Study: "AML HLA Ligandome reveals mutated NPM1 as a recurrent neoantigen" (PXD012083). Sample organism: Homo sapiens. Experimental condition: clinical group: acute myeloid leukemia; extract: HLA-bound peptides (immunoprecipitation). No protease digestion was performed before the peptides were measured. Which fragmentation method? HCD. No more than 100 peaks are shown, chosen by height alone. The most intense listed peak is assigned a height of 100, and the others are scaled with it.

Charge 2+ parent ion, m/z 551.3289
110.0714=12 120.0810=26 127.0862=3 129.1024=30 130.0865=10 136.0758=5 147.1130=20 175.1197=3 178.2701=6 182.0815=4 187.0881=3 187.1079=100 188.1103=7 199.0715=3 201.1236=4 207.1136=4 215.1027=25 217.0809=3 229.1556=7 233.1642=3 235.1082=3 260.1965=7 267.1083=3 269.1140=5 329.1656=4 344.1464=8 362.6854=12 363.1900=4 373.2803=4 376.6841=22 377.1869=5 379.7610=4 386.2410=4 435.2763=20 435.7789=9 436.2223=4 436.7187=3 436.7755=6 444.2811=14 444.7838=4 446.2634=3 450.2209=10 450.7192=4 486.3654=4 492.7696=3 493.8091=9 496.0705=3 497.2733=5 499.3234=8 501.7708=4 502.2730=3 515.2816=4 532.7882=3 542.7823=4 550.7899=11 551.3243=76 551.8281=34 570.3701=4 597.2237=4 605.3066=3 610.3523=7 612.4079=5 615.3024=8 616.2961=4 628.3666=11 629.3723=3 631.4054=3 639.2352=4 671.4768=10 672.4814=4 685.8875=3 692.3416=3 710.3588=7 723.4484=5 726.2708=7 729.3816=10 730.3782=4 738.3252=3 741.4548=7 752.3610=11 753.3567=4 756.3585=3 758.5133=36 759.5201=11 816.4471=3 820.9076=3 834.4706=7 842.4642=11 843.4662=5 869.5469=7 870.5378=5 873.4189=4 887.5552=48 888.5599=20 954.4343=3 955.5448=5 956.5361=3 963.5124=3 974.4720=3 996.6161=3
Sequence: DVESGKLIIK
Confidence: confident
Alternatives: n/a
Modified residues: none
Theoretical neutral mass: 1100.6441 Da
Intensity explained: 49%
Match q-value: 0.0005
Taxon: Homo sapiens
Measured neutral mass: 1100.643 Da
Order not shown by the fragments: D1-V2, G5-K6
Peak labels: 129.1024 -> y1-H2O+ | 130.0865 -> y1-NH3+ | 147.1130 -> y1+ | 187.1079 -> a2+ | 188.1103 -> a2+ M+1 | 199.0715 -> int ES-H2O | 215.1027 -> b2+ | 217.0809 -> int ES | 260.1965 -> y2+ | 344.1464 -> b3+ | 373.2803 -> y3+ | 379.7610 -> y7++ | 386.2410 -> int SGKL | 435.2763 -> y8-H2O++ | 435.7789 -> y8-H2O++ M+1 | 444.2811 -> y8++ | 444.7838 -> y8++ M+1 | 486.3654 -> y4+ | 616.2961 -> b6+ | 671.4768 -> y6+ | 672.4814 -> y6+ M+1 | 729.3816 -> b7+ | 730.3782 -> b7+ M+1 | 758.5133 -> y7+ | 759.5201 -> y7+ M+1 | 842.4642 -> b8+ | 843.4662 -> b8+ M+1 | 869.5469 -> y8-H2O+ | 870.5378 -> y8-NH3+ | 887.5552 -> y8+ | 888.5599 -> y8+ M+1 | 955.5448 -> b9+